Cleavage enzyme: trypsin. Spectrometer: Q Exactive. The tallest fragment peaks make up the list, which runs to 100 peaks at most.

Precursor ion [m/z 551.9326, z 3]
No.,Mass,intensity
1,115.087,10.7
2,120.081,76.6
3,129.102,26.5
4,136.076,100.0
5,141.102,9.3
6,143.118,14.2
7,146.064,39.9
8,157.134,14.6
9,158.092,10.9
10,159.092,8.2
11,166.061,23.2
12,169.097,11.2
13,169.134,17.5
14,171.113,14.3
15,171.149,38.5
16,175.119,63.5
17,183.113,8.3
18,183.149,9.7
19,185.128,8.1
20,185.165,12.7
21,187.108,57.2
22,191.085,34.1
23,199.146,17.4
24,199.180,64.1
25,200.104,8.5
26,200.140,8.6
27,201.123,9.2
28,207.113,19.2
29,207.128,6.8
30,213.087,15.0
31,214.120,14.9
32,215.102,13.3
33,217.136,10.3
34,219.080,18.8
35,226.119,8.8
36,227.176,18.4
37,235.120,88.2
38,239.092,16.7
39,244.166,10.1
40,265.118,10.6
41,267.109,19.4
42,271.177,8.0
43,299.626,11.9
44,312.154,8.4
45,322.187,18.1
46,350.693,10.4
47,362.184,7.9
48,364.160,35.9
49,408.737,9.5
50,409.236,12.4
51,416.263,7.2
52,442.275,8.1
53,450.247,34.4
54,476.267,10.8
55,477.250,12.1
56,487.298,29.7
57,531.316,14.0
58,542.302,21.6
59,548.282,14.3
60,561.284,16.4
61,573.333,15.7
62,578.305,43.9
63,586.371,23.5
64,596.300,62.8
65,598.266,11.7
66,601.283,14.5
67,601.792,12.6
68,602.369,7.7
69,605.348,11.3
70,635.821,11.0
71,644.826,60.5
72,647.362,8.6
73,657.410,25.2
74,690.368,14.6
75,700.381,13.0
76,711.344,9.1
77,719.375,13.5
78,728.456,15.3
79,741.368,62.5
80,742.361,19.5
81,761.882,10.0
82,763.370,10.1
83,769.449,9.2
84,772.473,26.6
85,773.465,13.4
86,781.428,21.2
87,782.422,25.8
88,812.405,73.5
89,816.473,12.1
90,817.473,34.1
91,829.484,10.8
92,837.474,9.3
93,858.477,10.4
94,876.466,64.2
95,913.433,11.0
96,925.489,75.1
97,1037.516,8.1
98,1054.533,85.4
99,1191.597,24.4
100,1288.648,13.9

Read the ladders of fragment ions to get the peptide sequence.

Precursor m/z = 551.9326, charge = 3+, neutral mass = 1652.776 Da.

y series, C-terminal residue first, counted from water plus a proton (19.018):
y1 175.119: +156.101 = R
y2 322.187: +147.068 = F
y3 450.247: +128.060 = Q
y4 578.305: +128.058 = Q
y5 741.368: +163.063 = Y
y6 812.405: +71.037 = A
y7 925.489: +113.084 = L/I
y8 1054.533: +129.044 = E
y9 1191.597: +137.064 = H
y10 1288.648: +97.051 = P
End of the y ladder to MH+: 365.14 = a gap (residues unknown)

Reading the b ions from the N-terminus, with a proton (1.007) as the start:
b2 219.080: +218.073 = possibly A + M(+15.99), or M + S
b? 913.433: +694.353 = a gap (residues unknown)

Between the cleavages of b 219.080 and y 1288.648, by the precursor mass: 147.06 = F

Result: <gap 218.073>FPHELAYQQFR, incomplete where a mass is shown. I and L are not distinguished.

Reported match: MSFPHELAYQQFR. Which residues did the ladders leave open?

218.073 = MS (calculated 218.073)
Its calculated mass is 1652.777 Da, and the precursor gives 1652.776.

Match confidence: confident
Annotated peaks: 136.076 Imm-Y; 235.120 PH internal; 1054.533 y8; 120.081 Imm-F; 925.489 y7; 812.405 y6; 175.119 y1; 596.300 y9++; 741.368 y5; 644.826 y10++; 578.305 y4; 364.160 PHE internal; 450.247 y3; 191.085 a2; 1191.597 y9; 267.109 HE internal; 219.080 b2; 322.187 y2; 561.284 y4-NH3; 157.134 LA-CO internal; 548.282 PHELA internal; 1288.648 y10; 477.250 PHEL internal; 635.821 y10-H2O++; 913.433 b8; 158.092 y1-NH3; 761.882 y12++; 711.344 PHELAY internal; 185.128 LA internal